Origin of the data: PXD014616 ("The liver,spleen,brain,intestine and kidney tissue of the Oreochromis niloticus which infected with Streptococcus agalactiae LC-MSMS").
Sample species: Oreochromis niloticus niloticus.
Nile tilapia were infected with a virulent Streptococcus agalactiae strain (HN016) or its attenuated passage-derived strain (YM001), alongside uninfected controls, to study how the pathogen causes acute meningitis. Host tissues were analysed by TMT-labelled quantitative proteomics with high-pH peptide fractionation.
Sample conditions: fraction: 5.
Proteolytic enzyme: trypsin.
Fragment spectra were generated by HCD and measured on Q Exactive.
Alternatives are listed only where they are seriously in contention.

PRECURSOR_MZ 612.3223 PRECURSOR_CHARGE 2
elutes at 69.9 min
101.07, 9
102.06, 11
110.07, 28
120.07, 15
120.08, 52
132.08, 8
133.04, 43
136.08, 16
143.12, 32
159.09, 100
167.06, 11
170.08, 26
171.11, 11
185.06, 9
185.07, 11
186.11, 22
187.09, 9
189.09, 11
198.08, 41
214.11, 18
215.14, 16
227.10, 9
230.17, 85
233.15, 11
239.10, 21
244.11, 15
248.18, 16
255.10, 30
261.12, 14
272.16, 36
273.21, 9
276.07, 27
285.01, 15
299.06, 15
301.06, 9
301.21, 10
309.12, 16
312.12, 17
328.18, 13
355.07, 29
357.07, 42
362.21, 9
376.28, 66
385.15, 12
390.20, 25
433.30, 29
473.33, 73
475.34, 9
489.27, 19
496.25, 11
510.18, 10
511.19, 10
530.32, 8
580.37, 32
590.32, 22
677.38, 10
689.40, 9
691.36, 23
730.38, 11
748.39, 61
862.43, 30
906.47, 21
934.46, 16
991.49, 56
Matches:
- (tmt)-C(cam)VTTGWGLT (99%)
Share of listed intensity explained: 38%
Backbone bonds with an ion: 8 of 8
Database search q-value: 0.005
Observed mass: 1222.630 Da
Order taken from the database: none
Fragment assignments: y1 = 120.07; y2 = 233.15; b1 = 390.20; b2 = 489.27; b3 = 590.32; b4 = 691.36; b5 = 748.39; b6 = 934.46; b7 = 991.49; y1-H2O = 102.06; y2-H2O = 215.14; y3-H2O = 272.16; b5-H2O = 730.38; a1 = 362.21; a6 = 906.47; imm C(cam) = 133.04; imm W = 159.09; tag ion = 230.17